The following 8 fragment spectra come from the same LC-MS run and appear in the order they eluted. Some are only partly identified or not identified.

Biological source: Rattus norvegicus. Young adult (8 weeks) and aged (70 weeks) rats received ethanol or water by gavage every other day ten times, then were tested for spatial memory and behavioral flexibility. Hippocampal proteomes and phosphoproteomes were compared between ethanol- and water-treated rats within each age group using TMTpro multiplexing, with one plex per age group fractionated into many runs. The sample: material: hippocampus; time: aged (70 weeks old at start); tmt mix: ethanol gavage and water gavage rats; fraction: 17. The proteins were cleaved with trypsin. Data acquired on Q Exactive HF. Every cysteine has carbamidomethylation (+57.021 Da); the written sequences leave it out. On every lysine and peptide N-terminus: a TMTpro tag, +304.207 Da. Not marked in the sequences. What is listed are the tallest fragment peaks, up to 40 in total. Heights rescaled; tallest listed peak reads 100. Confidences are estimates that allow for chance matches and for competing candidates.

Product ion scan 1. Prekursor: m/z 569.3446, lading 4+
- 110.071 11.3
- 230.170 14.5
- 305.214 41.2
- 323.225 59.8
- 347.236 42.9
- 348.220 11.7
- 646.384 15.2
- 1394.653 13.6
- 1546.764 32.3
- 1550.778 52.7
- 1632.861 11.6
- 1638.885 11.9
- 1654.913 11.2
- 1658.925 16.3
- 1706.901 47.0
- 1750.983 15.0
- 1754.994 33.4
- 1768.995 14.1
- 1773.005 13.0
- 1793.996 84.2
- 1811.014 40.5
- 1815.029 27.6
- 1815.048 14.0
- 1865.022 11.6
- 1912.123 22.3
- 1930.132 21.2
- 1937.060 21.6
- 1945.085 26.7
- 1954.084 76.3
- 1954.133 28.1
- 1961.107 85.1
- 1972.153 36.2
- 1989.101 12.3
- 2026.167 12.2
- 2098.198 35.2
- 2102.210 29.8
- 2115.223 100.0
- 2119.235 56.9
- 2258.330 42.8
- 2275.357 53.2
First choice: unassigned
Measured neutral mass: 2273.349 Da

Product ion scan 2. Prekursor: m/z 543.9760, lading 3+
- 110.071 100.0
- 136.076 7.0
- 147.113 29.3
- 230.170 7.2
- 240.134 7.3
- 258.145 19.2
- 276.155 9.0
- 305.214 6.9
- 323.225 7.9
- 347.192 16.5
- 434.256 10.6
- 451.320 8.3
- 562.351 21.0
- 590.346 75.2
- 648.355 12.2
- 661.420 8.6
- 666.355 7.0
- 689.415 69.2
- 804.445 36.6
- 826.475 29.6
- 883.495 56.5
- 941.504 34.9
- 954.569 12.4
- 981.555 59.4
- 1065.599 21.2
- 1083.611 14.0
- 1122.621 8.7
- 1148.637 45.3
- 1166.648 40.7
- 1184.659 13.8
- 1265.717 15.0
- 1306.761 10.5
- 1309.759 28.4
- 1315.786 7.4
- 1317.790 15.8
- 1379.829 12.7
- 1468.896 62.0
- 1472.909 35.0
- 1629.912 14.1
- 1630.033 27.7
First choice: unidentified
Measured neutral mass: 1628.906 Da

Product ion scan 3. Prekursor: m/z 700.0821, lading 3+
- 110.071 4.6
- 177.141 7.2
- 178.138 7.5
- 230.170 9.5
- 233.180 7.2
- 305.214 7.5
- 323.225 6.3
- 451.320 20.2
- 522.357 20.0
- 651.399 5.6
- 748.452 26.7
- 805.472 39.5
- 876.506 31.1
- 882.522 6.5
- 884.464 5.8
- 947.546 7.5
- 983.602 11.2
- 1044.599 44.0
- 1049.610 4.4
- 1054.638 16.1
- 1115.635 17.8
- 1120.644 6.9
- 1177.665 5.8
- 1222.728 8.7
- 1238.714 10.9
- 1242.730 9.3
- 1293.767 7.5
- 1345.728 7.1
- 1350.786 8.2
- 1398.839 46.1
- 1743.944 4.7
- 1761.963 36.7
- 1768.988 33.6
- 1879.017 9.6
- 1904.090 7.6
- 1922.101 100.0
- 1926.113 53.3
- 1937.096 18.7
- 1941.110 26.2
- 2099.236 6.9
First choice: not identified
Measured neutral mass: 2097.224 Da

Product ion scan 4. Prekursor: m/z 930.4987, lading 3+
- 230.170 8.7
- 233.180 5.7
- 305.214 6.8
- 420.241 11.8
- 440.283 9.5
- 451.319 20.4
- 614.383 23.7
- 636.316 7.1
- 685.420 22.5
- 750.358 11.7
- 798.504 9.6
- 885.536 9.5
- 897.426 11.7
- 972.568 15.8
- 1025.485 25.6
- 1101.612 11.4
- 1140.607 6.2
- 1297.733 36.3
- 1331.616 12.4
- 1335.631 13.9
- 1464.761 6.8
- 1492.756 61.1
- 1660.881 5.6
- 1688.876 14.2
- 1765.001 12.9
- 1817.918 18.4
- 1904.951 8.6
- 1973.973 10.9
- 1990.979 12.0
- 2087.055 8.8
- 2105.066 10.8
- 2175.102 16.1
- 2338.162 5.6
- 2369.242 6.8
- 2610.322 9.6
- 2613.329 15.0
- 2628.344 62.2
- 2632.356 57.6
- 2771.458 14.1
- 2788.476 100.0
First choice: no reliable match
Measured neutral mass: 2788.474 Da

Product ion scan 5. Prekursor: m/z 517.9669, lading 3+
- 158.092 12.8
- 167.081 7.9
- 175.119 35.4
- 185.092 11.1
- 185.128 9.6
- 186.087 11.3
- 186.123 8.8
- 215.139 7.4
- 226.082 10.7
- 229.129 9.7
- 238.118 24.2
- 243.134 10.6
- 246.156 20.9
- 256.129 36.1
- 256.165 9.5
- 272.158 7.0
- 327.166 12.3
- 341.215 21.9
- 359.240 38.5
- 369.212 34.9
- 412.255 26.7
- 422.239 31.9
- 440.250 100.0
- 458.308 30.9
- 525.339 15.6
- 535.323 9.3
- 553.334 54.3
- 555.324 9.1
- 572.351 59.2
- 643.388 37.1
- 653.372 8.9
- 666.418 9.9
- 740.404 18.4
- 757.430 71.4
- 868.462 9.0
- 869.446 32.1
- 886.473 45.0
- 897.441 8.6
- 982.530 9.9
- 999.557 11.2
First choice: not identified
Measured neutral mass: 1550.879 Da

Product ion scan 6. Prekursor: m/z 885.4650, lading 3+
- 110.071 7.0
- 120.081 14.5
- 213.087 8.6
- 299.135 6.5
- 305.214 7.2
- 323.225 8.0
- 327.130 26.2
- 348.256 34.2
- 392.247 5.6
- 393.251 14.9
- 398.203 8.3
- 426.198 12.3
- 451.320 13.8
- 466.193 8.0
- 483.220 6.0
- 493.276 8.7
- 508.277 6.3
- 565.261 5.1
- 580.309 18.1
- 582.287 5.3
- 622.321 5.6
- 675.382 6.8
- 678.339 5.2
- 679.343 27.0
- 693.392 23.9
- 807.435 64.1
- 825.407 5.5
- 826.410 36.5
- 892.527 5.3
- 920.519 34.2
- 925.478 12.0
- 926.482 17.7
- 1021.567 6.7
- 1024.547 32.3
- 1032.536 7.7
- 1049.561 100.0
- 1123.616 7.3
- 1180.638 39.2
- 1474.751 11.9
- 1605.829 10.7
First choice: unknown
Measured neutral mass: 2653.373 Da

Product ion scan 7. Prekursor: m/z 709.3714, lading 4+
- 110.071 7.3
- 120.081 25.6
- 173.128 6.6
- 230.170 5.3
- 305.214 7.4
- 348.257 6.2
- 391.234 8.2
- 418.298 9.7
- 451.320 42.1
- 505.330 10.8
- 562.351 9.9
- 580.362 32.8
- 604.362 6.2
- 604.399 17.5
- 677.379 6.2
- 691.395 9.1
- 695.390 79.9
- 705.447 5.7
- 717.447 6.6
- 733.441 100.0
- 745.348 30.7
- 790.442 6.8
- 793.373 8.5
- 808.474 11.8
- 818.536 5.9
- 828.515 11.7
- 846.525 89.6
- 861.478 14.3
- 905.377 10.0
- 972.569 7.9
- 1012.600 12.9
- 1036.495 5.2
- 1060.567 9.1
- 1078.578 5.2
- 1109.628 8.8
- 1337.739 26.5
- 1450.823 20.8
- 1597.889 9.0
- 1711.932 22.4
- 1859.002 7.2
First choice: unassigned
Measured neutral mass: 2833.456 Da

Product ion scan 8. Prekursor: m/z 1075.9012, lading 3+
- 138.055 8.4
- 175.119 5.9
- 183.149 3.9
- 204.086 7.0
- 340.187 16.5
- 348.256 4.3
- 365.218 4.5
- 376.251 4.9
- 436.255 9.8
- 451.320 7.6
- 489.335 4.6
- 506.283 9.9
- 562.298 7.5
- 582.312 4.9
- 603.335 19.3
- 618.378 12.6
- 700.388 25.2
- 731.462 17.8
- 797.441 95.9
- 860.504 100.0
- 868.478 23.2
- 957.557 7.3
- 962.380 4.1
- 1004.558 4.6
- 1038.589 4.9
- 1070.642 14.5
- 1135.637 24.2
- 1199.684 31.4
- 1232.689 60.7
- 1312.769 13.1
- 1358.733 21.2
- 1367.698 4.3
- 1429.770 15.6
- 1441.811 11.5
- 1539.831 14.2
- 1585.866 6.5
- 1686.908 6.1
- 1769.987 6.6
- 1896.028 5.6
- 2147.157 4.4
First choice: no reliable match
Measured neutral mass: 3224.682 Da